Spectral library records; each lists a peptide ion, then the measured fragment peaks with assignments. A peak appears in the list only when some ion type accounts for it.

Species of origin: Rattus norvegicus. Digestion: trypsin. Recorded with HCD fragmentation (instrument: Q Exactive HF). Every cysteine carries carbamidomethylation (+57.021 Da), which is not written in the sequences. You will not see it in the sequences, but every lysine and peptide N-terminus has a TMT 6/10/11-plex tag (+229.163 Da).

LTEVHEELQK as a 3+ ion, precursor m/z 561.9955
* 101.072,6.04 "immonium Q"
* 102.055,5.77 "immonium E"
* 110.072,100.00 "immonium H"
* 230.171,53.38 "tag ion"
* 267.109,5.05 "int HE"
* 315.260,11.63 "a1"
* 343.255,20.35 "b1"
* 376.276,44.06 "y1"
* 405.240,29.69 "b5++"
* 469.762,25.80 "b6++"
* 487.312,9.20 "y2-NH3"
* 504.335,37.96 "y2"
* 506.786,8.58 "y6++"
* 534.280,32.76 "b7++"
* 555.993,7.32 "prec-H2O+++"
* 556.322,9.24 "y7++"
* 573.346,39.94 "b3"
* 590.825,5.23 "b8++"
* 617.420,26.10 "y3"
* 644.423,6.24 "a4"
* 672.415,57.69 "b4"
* 746.463,25.24 "y4"
* 809.471,5.58 "b5"
* 875.506,22.03 "y5"
Reliability: 0.99

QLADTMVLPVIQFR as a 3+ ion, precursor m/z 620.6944
* 104.053,27.74 "immonium M"
* 120.081,27.52 "immonium F"
* 169.133,14.26 "int PV-CO"
* 175.119,9.14 "y1"
* 197.128,14.13 "int PV"
* 230.171,33.58 "tag ion"
* 310.214,4.86 "int VLP"
* 358.231,4.68 "b1"
* 380.228,12.85 "y6++"
* 471.315,5.04 "b2"
* 542.351,5.44 "b3"
* 563.334,16.42 "y4"
* 593.353,12.54 "y10-H2O++"
* 657.371,22.94 "b4"
* 662.396,7.97 "y5"
* 740.410,12.25 "b5-H2O"
* 758.427,38.11 "b5"
* 759.450,100.00 "y6"
* 861.470,5.75 "a6"
* 871.457,5.20 "b6-H2O"
* 872.538,12.48 "y7"
* 889.465,42.69 "b6"
* 971.607,7.08 "y8"
* 988.535,20.97 "b7"
Reliability: 0.99

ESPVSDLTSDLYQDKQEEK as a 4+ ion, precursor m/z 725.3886
* 136.076,100.00 "immonium Y"
* 230.171,26.56 "tag ion"
* 376.276,48.05 "y1"
* 515.305,13.91 "a3"
* 560.344,15.00 "y5++"
* 642.365,28.92 "b4"
* 681.889,16.09 "y7++"
* 763.419,38.85 "y8++"
* 819.956,13.93 "y9++"
* 844.426,66.34 "b6"
* 877.475,15.56 "y10++"
* 920.993,25.17 "y11++"
* 971.516,13.36 "y12++"
Reliability: 0.99

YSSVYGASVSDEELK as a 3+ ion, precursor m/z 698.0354
* 136.076,47.26 "immonium Y"
* 159.113,8.04 "int SV-CO"
* 187.108,8.39 "int SV"
* 203.068,9.66 "int SD"
* 221.092,6.69 "int YG"
* 230.171,40.77 "tag ion"
* 245.078,7.61 "int DE"
* 332.110,6.76 "int SDE"
* 376.276,100.00 "y1"
* 489.361,61.82 "y2"
* 567.298,14.13 "b3"
* 618.404,40.04 "y3"
* 638.372,6.05 "a4"
* 648.359,8.55 "b4-H2O"
* 666.366,66.57 "b4"
* 729.434,10.26 "y4-H2O"
* 747.448,26.26 "y4"
* 829.432,34.01 "b5"
* 862.467,23.87 "y5"
* 886.454,32.68 "b6"
* 931.495,8.27 "y6-H2O"
* 949.507,60.04 "y6"
* 957.487,27.28 "b7"
* 1026.510,42.85 "b8-H2O"
* 1044.522,22.55 "b8"
* 1048.570,5.97 "y7"
* 1135.602,5.91 "y8"
Reliability: 0.99

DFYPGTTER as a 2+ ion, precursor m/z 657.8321
* 102.055,7.58 "immonium E"
* 112.087,11.92 "immonium R-NH3"
* 136.076,11.91 "immonium Y"
* 158.092,14.95 "y1-NH3"
* 175.119,100.00 "y1"
* 230.171,70.56 "tag ion"
* 231.097,7.58 "int TE"
* 345.197,51.29 "b1"
* 464.272,11.32 "a2"
* 492.265,40.44 "b2"
* 627.334,22.78 "a3"
* 643.302,13.32 "y6-NH3"
* 648.825,28.86 "prec-H2O++"
* 655.332,74.79 "b3"
* 660.328,37.85 "y6"
* 809.403,16.00 "b5"
* 823.401,18.84 "y7"
* 910.449,15.96 "b6"
* 970.466,51.53 "y8"
* 1140.540,15.23 "b8"
Reliability: 0.99